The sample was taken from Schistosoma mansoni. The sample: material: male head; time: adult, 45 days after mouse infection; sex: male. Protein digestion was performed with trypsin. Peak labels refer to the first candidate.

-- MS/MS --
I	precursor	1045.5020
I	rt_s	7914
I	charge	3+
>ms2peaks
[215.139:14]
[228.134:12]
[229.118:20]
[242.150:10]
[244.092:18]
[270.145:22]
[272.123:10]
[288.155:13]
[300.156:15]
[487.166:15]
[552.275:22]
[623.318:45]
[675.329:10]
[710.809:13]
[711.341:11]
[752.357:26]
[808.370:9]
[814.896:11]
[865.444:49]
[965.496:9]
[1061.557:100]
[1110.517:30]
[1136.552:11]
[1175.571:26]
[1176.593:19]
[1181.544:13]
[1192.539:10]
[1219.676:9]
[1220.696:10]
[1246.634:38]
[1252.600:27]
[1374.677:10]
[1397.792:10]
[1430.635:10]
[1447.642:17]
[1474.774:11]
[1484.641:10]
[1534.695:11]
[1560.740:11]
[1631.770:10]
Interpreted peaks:
m/z 552.275: y5
m/z 623.318: y6
m/z 752.357: y7
m/z 865.444: y8
m/z 1061.557: y10
m/z 1246.634: y12
m/z 1374.677: y13
m/z 710.809: b13++
m/z 215.139: TL internal
m/z 228.134: VQ internal
m/z 242.150: QI internal
m/z 244.092: DQ internal
Putative peptide: EDDDSSKKGTLEDQIVQANPVLEAYGNAK
How sure: probable, 90%
Alternative assignments: nothing close
PTMs: none
Formula: C132H212N36O52
Matched intensity: 48%
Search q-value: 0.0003
Neutral mass: 3133.484 Da